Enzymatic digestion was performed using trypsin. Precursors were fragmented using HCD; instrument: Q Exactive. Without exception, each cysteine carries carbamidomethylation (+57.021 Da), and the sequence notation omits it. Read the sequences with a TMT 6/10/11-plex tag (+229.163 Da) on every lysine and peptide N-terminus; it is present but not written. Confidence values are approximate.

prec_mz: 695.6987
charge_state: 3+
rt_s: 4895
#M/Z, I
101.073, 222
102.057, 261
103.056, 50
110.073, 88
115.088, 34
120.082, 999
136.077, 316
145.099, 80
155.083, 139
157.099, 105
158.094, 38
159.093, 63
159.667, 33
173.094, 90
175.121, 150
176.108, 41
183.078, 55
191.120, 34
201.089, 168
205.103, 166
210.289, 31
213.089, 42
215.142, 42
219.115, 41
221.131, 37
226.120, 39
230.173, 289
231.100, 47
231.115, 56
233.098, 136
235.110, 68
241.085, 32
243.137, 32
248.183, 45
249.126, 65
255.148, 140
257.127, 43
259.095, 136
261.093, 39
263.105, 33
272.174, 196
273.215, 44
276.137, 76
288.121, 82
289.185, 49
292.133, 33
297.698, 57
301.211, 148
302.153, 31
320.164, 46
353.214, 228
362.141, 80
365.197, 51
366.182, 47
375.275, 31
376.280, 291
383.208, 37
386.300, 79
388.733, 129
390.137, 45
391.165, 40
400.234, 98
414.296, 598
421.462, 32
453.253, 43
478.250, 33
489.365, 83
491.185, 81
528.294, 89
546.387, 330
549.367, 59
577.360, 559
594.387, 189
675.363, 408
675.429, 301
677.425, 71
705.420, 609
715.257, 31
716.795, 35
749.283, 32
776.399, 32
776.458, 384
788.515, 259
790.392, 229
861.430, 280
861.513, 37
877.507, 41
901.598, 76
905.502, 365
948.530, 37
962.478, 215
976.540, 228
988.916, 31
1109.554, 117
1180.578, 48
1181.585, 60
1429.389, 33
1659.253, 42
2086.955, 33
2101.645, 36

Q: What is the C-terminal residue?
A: Arginine, written R.

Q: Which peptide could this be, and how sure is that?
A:
1. ALYQAEAFTADFQQPR - firm, 99%

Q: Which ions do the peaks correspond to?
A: 175.121 [y1], 272.174 [y2], 400.234 [y3], 528.294 [y4], 675.363 [y5], 790.392 [y6], 861.430 [y7], 962.478 [y8], 1109.554 [y9], 1180.578 [y10], 301.211 [b1], 414.296 [b2], 577.360 [b3], 705.420 [b4], 776.458 [b5], 905.502 [b6], 976.540 [b7], 158.094 [y1-NH3], 255.148 [y2-NH3], 383.208 [y3-NH3], 273.215 [a1], 386.300 [a2], 549.367 [a3], 677.425 [a4], 877.507 [a6], 145.099 [internal TA-CO], 155.083 [internal TA-H2O], 173.094 [internal TA], 183.078 [internal AE-H2O], 191.120 [internal AF-CO], 201.089 [internal AE], 219.115 [internal AF], 221.131 [internal FT-CO], 226.120 [internal QP], 231.115 [internal FT-H2O], 235.110 [internal DF-CO], 249.126 [internal FT], 257.127 [internal QQ], 263.105 [internal DF], 276.137 [internal FQ], 288.121 [internal TAD], 292.133 [internal YQ], 302.153 [internal AFT-H2O], 320.164 [internal AFT], 391.165 [internal DFQ], 101.073 [immonium Q], 102.057 [immonium E], 120.082 [immonium F], 136.077 [immonium Y], 230.173 [intact tag], 1181.585 [y10 isotope]

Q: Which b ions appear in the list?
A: b1, b2, b3, b4, b5, b6 and b7.

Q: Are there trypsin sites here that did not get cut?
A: None.